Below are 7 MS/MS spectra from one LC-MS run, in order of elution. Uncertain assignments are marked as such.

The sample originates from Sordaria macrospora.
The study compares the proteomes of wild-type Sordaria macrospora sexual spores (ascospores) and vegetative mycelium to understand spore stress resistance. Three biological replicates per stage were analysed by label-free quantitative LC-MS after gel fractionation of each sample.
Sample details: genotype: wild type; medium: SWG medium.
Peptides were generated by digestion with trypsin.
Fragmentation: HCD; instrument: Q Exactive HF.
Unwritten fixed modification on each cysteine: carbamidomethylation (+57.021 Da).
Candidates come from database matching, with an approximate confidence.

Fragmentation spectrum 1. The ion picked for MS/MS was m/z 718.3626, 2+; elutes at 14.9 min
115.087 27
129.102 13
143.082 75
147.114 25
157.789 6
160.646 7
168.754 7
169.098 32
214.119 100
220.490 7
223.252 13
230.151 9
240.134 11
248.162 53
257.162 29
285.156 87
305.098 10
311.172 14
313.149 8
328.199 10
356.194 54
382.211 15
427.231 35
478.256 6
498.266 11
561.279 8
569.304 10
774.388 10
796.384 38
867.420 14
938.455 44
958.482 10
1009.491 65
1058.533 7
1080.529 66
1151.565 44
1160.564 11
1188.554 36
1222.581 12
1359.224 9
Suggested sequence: no peptide assigned

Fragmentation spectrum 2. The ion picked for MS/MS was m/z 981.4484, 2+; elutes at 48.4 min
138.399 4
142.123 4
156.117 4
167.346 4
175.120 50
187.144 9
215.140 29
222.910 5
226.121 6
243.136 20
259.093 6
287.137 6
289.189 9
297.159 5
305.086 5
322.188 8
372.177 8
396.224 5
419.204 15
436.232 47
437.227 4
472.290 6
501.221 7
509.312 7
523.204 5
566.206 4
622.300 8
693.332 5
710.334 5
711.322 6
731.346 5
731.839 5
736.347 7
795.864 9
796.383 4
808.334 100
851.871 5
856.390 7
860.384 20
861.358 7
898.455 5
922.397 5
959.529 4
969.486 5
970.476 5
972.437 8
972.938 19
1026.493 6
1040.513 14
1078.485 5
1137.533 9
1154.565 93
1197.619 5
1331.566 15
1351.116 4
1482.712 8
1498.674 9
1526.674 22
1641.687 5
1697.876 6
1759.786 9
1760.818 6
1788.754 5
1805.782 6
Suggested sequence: IEEELGDNAIYAGENFR with a sodium ion in place of a proton (+21.982 Da); the site is not settled
Confidence in the match: 90%
Alternative assignments: none in contention
From protein: Enolase (SMACR_00379, A0A8S8ZQ61)
Position in protein: 417-433
Ion assignments:
* 175.120 = y1
* 215.140 = a2
* 243.136 = b2
* 259.093 = EE internal
* 322.188 = y2
* 372.177 = b3
* 419.204 = y3-NH3
* 436.232 = y3
* 501.221 = b4
* 622.300 = y5
* 693.332 = y6
* 731.346 = y13++
* 795.864 = y14++
* 808.334 = b7
* 851.871 = y15-NH3++
* 856.390 = y7
* 860.384 = y15++
* 969.486 = y8
* 972.437 = p-H2O++
* 972.938 = p-NH3++
* 1040.513 = y9
* 1137.533 = y10-NH3
* 1154.565 = y10
* 1331.566 = y12-NH3
* 1498.674 = a14
* 1526.674 = b14

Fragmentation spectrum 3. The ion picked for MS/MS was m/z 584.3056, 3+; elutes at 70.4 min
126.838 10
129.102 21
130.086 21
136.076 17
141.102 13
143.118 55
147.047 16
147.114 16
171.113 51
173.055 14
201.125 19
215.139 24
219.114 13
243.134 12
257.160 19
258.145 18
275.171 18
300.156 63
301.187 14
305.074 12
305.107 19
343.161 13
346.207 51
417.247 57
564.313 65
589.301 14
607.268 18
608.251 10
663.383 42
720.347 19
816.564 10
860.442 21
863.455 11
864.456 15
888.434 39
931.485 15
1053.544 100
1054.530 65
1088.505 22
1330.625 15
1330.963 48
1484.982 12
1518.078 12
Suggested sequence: GDLGIEIPAAEVFAAQK with a sodium ion in place of a proton (+21.982 Da); the site is not settled
Confidence in the match: 90%
Alternative assignments: none in contention
From protein: Pyruvate kinase (SMACR_04927, A0A8S8ZME6)
Position in protein: 278-294
Ion assignments:
* 129.102 = y1-H2O
* 130.086 = y1-NH3
* 147.114 = y1
* 173.055 = b2
* 257.160 = y2-H2O
* 258.145 = a3
* 275.171 = y2
* 300.156 = AEV internal
* 343.161 = b4
* 346.207 = y3
* 417.247 = y4
* 564.313 = y5
* 607.268 = b6
* 663.383 = y6
* 720.347 = b7
* 860.442 = a9
* 863.455 = y8
* 888.434 = b9
* 1088.505 = b11

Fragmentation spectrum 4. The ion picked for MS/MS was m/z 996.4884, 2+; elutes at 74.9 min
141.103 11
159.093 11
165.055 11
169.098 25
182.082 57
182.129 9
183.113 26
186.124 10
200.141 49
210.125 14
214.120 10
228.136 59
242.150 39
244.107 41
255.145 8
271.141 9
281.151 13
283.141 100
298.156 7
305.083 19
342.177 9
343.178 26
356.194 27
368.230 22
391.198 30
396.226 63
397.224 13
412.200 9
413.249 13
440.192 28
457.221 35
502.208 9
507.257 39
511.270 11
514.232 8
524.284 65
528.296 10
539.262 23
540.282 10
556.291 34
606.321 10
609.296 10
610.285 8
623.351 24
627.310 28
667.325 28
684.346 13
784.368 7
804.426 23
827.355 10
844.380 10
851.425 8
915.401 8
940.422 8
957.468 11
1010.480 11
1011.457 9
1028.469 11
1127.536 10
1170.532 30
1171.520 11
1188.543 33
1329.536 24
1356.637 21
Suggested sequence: WGVNVQCLSGSPANLQVY
Confidence in the match: 99%
Alternative assignments: none in contention
Backbone bonds with an ion: 11 of 17
From protein: Serine hydroxymethyltransferase (SMACR_03713, A0A8S9A4H1)
Position in protein: 183-200
Ion assignments:
* 159.093 = W immonium
* 182.082 = y1
* 244.107 = b2
* 271.141 = GVN internal
* 281.151 = y2
* 283.141 = PAN internal
* 342.177 = NVQ internal
* 343.178 = b3
* 356.194 = NLQ internal
* 391.198 = y3-H2O
* 396.226 = PANL internal
* 440.192 = b4-NH3
* 457.221 = b4
* 502.208 = NVQC internal
* 524.284 = PANLQ internal
* 528.296 = a5
* 539.262 = b5-NH3
* 556.291 = b5
* 623.351 = PANLQV internal
* 667.325 = b6-NH3
* 684.346 = b6
* 804.426 = y7
* 827.355 = b7-NH3
* 844.380 = b7
* 957.468 = b8
* 1170.532 = b11-H2O
* 1171.520 = b11-NH3
* 1188.543 = b11
* 1356.637 = b13

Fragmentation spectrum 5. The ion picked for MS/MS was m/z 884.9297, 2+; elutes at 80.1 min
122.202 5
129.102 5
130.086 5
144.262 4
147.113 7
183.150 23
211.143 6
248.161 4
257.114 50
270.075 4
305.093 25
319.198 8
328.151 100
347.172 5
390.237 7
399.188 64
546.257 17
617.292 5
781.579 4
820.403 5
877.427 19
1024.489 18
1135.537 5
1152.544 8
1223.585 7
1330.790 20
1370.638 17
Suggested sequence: (+27.99)-EVAAFAQFGSDLDAATK
Confidence in the match: 90%
Alternative assignments: none in contention
Backbone bonds with an ion: 12 of 16
From protein: ATP synthase subunit alpha (SMACR_05959, A0A8S8ZW40)
Position in protein: 440-456
Ion assignments:
* 129.102 = y1-H2O
* 130.086 = y1-NH3
* 147.113 = y1
* 248.161 = y2
* 257.114 = b2
* 319.198 = y3
* 328.151 = b3
* 347.172 = FAQ internal
* 390.237 = y4
* 399.188 = b4
* 546.257 = b5
* 617.292 = b6
* 820.403 = y8
* 877.427 = y9
* 1024.489 = y10
* 1135.537 = y11-NH3
* 1152.544 = y11
* 1223.585 = y12

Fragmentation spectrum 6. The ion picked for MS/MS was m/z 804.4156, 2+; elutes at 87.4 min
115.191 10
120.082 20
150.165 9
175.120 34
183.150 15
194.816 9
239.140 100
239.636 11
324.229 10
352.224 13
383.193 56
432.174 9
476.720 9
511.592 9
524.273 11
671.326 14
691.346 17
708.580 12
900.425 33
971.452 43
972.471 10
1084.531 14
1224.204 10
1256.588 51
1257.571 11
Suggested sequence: (+27.99)-LPIGDLATQYFADR
Confidence in the match: 85%
Alternative assignments: something else 15%
Backbone bonds with an ion: 7 of 13
From protein: T-complex protein 1 subunit eta (SMACR_06061, A0A8S8ZLD2)
Position in protein: 295-308
Ion assignments:
* 120.082 = F immonium
* 175.120 = y1
* 239.140 = b2
* 324.229 = a3
* 352.224 = b3
* 383.193 = PIGD internal
* 524.273 = b5
* 671.326 = y5
* 900.425 = y7
* 971.452 = y8
* 1084.531 = y9
* 1256.588 = y11

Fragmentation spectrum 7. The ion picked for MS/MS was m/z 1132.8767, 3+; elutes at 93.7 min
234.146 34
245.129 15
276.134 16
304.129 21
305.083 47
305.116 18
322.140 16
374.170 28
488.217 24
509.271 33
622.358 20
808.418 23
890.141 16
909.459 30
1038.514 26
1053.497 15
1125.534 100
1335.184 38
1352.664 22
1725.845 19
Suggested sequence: AYSLDSSFLSLIEEDPFENLSETADLFQSK as its M+1 isotope
Confidence in the match: 90%
Alternative assignments: none in contention
Backbone bonds with an ion: 10 of 29
From protein: Phosphotransferase (SMACR_05818, A0A8S8ZJH6)
Position in protein: 369-398
Ion assignments:
* 234.146 = y2
* 245.129 = PF internal
* 276.134 = FQ internal
* 304.129 = b3-H2O
* 322.140 = b3
* 374.170 = PFE internal
* 488.217 = PFEN internal
* 509.271 = y4
* 622.358 = y5
* 808.418 = y7
* 909.459 = y8
* 1038.514 = y9
* 1053.497 = b10-H2O
* 1125.534 = y10
* 1352.664 = y12
* 1725.845 = y15